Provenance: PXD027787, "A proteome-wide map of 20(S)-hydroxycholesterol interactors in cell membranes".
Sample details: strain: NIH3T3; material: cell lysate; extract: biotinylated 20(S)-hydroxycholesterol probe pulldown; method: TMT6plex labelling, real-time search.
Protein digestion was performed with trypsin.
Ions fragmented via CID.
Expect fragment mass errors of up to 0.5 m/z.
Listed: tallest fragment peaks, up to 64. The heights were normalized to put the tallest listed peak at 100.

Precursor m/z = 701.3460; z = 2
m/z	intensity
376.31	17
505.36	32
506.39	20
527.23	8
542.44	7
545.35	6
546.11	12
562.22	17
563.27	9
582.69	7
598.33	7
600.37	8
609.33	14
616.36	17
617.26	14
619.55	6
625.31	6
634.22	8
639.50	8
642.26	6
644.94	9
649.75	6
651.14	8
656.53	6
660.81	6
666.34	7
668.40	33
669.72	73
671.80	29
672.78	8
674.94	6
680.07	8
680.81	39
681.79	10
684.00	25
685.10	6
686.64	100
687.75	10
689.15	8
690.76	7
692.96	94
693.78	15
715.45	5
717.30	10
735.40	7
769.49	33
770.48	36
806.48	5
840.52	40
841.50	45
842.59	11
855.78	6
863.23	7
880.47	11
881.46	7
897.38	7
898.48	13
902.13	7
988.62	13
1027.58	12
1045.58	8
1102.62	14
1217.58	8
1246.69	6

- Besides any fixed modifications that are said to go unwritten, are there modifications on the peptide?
  Yes. Modification list: a TMT 6/10/11-plex tag on K11.

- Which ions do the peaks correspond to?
  y1 (376.31), y2 (505.36), y3 (668.40), y4 (769.49), y5 (840.52), b6 (562.22), b9 (897.38), y7-NH3 (1027.58), b6-NH3 (545.35), b7-NH3 (616.36), b8-NH3 (717.30), b9-NH3 (880.47), b9-NH3 isotope (881.46)

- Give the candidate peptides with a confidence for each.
  NADGGFATYEK(+229.16) (prob. 99%)

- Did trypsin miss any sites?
  Count: 0.